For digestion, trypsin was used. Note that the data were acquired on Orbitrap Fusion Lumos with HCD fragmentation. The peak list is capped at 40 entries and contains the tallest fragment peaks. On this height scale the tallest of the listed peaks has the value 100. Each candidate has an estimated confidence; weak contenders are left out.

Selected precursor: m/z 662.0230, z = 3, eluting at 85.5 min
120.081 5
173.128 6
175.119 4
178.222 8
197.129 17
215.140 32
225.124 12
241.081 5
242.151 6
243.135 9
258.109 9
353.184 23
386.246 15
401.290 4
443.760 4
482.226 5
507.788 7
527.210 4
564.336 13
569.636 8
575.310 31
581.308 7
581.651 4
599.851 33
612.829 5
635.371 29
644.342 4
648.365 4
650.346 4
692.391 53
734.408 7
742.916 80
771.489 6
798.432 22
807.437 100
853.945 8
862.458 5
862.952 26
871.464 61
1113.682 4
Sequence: ELQETNAALQDVRDLLR
Confidence in the match: 99%
Modified residues: none
Explained intensity: 82%
Backbone bonds with an ion: 12 of 16
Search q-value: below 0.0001
Precursor neutral mass: 1983.047 Da
Order not shown by the fragments: E1-L2, V12-D14
Labelled peaks:
175.119 → y1
215.140 → a2
225.124 → b2-H2O
242.151 → internal LQ
243.135 → b2
258.109 → internal QE
353.184 → b3-H2O
386.246 → y6++
401.290 → y3
443.760 → y7++
482.226 → b4-H2O
507.788 → y8++
564.336 → y9++
599.851 → y10++
635.371 → y11++
692.391 → y12++
734.408 → y13-NH3++
742.916 → y13++
771.489 → y6
798.432 → y14-H2O++
807.437 → y14++
862.458 → y15-H2O++
862.952 → y15-NH3++
871.464 → y15++